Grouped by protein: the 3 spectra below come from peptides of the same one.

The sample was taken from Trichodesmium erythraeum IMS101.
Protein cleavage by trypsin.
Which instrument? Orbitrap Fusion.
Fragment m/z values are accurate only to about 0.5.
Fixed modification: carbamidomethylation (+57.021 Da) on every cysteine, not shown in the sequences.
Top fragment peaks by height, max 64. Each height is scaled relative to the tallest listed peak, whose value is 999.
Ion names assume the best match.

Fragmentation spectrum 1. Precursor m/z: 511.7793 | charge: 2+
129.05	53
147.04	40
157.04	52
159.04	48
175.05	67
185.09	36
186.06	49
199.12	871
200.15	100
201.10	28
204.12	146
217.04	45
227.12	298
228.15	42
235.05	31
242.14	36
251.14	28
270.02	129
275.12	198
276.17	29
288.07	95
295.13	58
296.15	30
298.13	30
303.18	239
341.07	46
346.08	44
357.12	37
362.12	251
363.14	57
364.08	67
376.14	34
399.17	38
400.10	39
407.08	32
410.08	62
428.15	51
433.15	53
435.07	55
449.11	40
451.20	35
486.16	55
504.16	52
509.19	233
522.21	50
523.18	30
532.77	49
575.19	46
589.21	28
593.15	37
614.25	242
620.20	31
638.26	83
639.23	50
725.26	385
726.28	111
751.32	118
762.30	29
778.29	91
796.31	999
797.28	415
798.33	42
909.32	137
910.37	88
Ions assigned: y(1)-H2O 129.05, y(1) 147.04, y(2)-H2O 186.06, a(2) 199.12, y(2) 204.12, b(2) 227.12, a(3) 270.02, y(3) 275.12, b(3) 298.13, a(4) 357.12, y(4) 362.12, y(5) 509.19, y(6)-H2O 620.20, y(6) 638.26, y(7) 725.26, y(7) 13C 726.28, y(8)-H2O 778.29, y(8) 796.31, y(8) 13C 797.28, y(9) 909.32, y(9) 13C 910.37
Sequences that fit:
  LLASEFSAGK | 99%

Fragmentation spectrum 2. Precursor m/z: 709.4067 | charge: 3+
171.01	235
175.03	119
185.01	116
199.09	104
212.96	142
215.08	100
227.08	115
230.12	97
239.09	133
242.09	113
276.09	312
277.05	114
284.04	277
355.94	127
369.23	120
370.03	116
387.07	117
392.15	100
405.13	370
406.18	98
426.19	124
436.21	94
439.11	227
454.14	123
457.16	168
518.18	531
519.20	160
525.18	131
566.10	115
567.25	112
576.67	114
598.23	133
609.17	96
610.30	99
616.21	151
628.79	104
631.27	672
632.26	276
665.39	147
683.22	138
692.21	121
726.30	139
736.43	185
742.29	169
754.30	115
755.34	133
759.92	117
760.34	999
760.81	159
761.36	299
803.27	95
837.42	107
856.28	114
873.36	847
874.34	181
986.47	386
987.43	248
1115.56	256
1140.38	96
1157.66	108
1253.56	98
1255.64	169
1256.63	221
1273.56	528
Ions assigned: b(2) 171.01, y(1) 175.03, y(2) 276.09, b(3) 284.04, a(4) 369.23, y(3)-H2O 387.07, y(3) 405.13, y(3) 13C 406.18, a(5) 426.19, b(5)-H2O 436.21, b(5) 454.14, y(4) 518.18, y(4) 13C 519.20, b(6) 525.18, y(5) 631.27, y(5) 13C 632.26, b(8)-H2O 665.39, b(8) 683.22, b(9)-H2O 736.43, b(9) 754.30, y(6) 760.34, y(7) 873.36, y(7) 13C 874.34, y(8) 986.47, y(8) 13C 987.43, y(9) 1115.56, b(14) 1253.56, y(11)-H2O 1255.64, y(11) 1273.56
Sequences that fit:
  VAILGATGAVGTELLELLETR | 99%

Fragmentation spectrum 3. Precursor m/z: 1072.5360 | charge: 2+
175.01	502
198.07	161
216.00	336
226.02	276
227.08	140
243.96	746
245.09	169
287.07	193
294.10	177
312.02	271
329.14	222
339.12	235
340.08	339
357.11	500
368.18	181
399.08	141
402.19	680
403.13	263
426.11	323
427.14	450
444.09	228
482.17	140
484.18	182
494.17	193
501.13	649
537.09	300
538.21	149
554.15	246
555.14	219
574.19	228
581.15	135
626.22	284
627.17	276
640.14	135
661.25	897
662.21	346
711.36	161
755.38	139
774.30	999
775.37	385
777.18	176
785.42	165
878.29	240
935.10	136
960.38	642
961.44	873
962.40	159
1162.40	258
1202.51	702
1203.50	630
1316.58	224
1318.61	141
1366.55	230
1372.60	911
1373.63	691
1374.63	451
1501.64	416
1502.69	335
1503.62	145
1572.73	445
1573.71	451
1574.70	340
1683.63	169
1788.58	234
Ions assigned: y(1) 175.01, a(2) 216.00, b(2)-H2O 226.02, b(2) 243.96, a(3) 329.14, b(3)-H2O 339.12, b(3)-NH3 340.08, b(3) 357.11, y(3) 402.19, y(3) 13C 403.13, b(4)-H2O 426.11, b(4)-NH3 427.14, b(4) 444.09, y(9)++ 537.09, b(5)-H2O 554.15, y(5) 574.19, b(6)-NH3 626.22, y(6) 661.25, y(6) 13C 662.21, y(7) 774.30, y(7) 13C 775.37, y(8) 960.38, y(10) 1202.51, y(10) 13C 1203.50, y(12) 1372.60, y(12) 13C 1373.63, y(13) 1501.64, y(13) 13C 1502.69, y(14) 1572.73, y(14) 13C 1573.71
Sequences that fit:
  QDISQAEGLELWLSGDQVR | 99%

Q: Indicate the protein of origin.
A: Aspartate-semialdehyde dehydrogenase (asd, Q118P3).

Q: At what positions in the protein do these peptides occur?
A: VAILGATGAVGTELLELLETR (7-27), LLASEFSAGK (36-45), QDISQAEGLELWLSGDQVR (300-318).

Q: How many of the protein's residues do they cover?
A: Covered residues: 50/345 (14%).